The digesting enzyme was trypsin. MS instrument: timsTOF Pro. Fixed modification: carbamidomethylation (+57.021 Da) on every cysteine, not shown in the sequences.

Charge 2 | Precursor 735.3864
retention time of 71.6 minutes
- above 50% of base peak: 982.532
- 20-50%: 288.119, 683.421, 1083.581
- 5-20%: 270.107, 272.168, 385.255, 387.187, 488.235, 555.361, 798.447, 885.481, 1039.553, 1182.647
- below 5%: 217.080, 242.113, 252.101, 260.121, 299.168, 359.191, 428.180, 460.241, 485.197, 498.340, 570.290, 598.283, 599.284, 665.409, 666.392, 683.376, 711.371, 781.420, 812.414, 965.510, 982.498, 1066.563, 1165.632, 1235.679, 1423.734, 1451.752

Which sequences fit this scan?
{"[Acetyl]-SSAVTPSDQGLLPR": "99%"}

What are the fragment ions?
mz,ion
217.080,b2
260.121,a3
270.107,b3-H2O
272.168,y2
288.119,b3
359.191,a4
385.255,y3
387.187,b4
428.180,internal-PSDQ
460.241,a5
485.197,internal-PSDQG
488.235,b5
498.340,y4
555.361,y5
598.283,internal-PSDQGL
666.392,y6-NH3
683.421,y6
781.420,y7-NH3
798.447,y7
885.481,y8
965.510,y9-NH3
982.532,y9
1083.581,y10
1182.647,y11
1235.679,y12-H2O

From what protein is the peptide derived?
Uncharacterized TLC domain-containing protein C17A2.02c (SPAC17A2.02c, O13752), residues 2 to 15.